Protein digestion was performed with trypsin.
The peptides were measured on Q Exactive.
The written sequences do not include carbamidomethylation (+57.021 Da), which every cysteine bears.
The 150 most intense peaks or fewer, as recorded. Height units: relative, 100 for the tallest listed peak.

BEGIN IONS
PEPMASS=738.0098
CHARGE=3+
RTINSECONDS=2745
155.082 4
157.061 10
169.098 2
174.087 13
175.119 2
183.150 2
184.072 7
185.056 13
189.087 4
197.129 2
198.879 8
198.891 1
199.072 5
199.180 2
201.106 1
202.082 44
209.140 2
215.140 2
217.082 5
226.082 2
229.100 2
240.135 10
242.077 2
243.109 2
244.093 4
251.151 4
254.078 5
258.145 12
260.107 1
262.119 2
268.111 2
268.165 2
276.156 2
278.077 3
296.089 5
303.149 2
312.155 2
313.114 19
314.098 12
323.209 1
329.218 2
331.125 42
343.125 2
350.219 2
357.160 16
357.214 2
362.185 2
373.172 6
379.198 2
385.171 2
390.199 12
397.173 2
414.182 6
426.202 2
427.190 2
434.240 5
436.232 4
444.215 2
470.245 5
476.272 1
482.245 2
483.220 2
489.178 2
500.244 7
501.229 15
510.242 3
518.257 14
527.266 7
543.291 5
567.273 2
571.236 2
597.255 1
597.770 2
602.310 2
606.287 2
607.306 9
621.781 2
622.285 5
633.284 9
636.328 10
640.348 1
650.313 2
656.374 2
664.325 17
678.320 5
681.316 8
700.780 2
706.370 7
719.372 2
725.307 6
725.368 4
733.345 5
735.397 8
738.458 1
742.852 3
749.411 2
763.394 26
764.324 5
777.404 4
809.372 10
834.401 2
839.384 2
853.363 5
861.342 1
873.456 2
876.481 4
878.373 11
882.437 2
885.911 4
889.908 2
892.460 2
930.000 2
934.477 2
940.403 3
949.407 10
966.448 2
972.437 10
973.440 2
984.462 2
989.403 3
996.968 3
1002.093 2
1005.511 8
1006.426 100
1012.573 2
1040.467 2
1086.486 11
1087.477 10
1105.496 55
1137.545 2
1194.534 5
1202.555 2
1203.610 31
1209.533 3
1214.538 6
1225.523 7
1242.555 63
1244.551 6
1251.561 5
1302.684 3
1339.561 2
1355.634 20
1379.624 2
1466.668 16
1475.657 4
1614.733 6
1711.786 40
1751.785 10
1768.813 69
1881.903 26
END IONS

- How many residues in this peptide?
  Number of residues: 20.

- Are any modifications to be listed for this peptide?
  Modifications to report: none.

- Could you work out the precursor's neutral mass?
  2211.008 Da. Working: subtract the proton mass 1.00728 from the m/z, then multiply by 3.

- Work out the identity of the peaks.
  1006.426: y9+; 1768.813: y16+; 1242.555: y11+; 1105.496: y10+; 202.082: b2+; 331.125: b3+; 1711.786: y15+; 1881.903: y17+; 1355.634: y12+; 313.114: b3-H2O+; 1466.668: y13-NH3+; 357.160: int. PMQ; 501.229: b5+; 518.257: y4+; 185.056: b2-NH3+; 174.087: a2+; 314.098: b3-NH3+; 258.145: y2-H2O+; 390.199: y3+; 878.373: y7+; 1751.785: y16-NH3+; 949.407: y8+; 607.306: int. PMQLH; 633.284: y5+; 706.370: int. PMQLHV; 500.244: y4-H2O+; 184.072: b2-H2O+; 1225.523: y11-NH3+; 373.172: y3-NH3+; 1614.733: y14+; 414.182: int. GPMQ; 470.245: int. PMQL; 217.082: int. SE; 678.320: y12++; 733.345: y13-H2O++; 199.072: int. SE-H2O; 764.324: y6+; 189.087: int. SE-CO; 251.151: int. LH; 155.082: int. GP; 244.093: int. DQ; 989.403: y9-NH3+; 996.968: y18-H2O++; 621.781: y11++; 350.219: int. LHV; 483.220: b5-H2O+; 243.109: int. QN; 276.156: y2+; 268.165: int. LGP; 489.178: int. NMDQ; 229.100: int. PM; 426.202: b4-H2O+; 201.106: int. PM-CO; 861.342: y7-NH3+; 260.107: int. MQ

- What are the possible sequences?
  NSELGPMQLHVGANMDQNEK
Conf.: 0.99

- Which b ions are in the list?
  b2, b3 and b5.

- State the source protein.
  Flagellin (flaB, A0A0B7GXE1, Treponema phagedenis), residues 143 to 162.

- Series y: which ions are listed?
  y2, y3, y4, y5, y6, y7, y8, y9, y10, y11, y12, y14, y15, y16 and y17.

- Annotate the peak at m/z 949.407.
  The signal at m/z 949.407 corresponds to y8+, namely the last 8 residues (ANMDQNEK), charge 1+.